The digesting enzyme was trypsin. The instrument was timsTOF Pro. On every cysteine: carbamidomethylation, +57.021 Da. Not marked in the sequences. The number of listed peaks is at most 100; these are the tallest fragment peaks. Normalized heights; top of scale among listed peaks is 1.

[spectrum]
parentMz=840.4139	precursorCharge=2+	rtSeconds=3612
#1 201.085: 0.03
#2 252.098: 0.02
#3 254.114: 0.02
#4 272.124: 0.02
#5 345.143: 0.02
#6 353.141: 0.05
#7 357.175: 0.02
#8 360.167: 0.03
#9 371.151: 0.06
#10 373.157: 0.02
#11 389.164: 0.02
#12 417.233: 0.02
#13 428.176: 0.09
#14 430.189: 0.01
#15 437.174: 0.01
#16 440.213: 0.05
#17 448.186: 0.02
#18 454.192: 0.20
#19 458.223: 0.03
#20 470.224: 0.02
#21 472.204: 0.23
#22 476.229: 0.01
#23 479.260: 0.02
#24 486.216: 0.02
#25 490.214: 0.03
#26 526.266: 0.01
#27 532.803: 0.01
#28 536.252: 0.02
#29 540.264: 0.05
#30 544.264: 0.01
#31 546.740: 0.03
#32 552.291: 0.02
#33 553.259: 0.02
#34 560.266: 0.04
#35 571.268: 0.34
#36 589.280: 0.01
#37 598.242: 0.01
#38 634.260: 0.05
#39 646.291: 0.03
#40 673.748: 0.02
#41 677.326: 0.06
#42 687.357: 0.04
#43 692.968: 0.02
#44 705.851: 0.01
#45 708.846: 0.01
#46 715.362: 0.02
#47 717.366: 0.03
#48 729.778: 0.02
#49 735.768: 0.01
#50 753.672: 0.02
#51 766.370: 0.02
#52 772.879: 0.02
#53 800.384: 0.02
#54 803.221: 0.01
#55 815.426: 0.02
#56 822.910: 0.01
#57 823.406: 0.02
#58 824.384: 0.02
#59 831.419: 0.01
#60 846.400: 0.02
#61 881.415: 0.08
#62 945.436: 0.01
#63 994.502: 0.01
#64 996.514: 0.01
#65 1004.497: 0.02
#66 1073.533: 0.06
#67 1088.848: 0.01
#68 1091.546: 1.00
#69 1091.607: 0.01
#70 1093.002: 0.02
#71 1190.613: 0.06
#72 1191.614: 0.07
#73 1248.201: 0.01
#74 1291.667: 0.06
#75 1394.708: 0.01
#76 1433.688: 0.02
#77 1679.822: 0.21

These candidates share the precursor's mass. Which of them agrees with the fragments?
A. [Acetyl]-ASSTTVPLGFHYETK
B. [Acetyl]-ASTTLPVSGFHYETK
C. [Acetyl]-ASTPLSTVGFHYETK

Which one? A, [Acetyl]-ASSTTVPLGFHYETK.

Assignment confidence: 99%
Matched peaks:
* 1091.546 = y9
* 571.268 = b6-H2O
* 472.204 = b5-H2O
* 1679.822 = prec
* 881.415 = y7
* 1191.614 = y10 isotope
* 677.326 = y5
* 1190.613 = y10
* 1073.533 = y9-H2O
* 1291.667 = y11
* 371.151 = b4-H2O
* 540.264 = y4
* 490.214 = b5
* 201.085 = b2
* 552.291 = internal PLGFH
* 389.164 = b4
* 824.384 = y6
* 589.280 = b6
* 994.502 = y8
* 831.419 = prec-H2O^2